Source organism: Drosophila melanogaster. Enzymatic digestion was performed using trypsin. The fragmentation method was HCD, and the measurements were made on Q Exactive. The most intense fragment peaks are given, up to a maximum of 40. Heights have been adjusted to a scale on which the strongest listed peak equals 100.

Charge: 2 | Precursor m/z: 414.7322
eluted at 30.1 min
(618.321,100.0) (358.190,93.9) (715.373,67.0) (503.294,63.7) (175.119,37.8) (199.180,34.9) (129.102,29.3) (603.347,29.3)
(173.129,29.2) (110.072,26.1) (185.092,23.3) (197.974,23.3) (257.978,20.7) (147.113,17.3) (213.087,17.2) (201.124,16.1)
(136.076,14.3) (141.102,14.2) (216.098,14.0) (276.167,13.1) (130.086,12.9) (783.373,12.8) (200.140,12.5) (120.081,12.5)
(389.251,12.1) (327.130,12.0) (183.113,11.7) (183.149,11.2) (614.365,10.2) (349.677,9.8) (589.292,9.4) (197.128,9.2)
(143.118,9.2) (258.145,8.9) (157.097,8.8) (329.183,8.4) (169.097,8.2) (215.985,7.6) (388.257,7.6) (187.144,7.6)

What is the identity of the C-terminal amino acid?
That is arginine (R).

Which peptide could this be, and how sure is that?
LPDNITR, 0.99

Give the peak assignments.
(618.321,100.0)[y5] (358.190,93.9)[y6^2] (715.373,67.0)[y6] (503.294,63.7)[y4] (175.119,37.8)[y1] (199.180,34.9)[n/a] (129.102,29.3)[n/a] (603.347,29.3)[n/a]
(173.129,29.2)[n/a] (110.072,26.1)[n/a] (185.092,23.3)[PD-CO internal] (197.974,23.3)[n/a] (257.978,20.7)[n/a] (147.113,17.3)[n/a] (213.087,17.2)[PD internal] (201.124,16.1)[n/a]
(136.076,14.3)[n/a] (141.102,14.2)[n/a] (216.098,14.0)[n/a] (276.167,13.1)[y2] (130.086,12.9)[n/a] (783.373,12.8)[n/a] (200.140,12.5)[n/a] (120.081,12.5)[n/a]
(389.251,12.1)[y3] (327.130,12.0)[PDN internal] (183.113,11.7)[n/a] (183.149,11.2)[a2] (614.365,10.2)[n/a] (349.677,9.8)[y6-NH3^2] (589.292,9.4)[n/a] (197.128,9.2)[n/a]
(143.118,9.2)[n/a] (258.145,8.9)[n/a] (157.097,8.8)[n/a] (329.183,8.4)[NIT internal] (169.097,8.2)[n/a] (215.985,7.6)[n/a] (388.257,7.6)[n/a] (187.144,7.6)[n/a]

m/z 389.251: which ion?
m/z 389.251 represents y3, namely the last 3 residues (ITR), charge 1+.

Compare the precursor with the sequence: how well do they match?
The calculated m/z comes out at 414.7323, for an error of -0.3 ppm.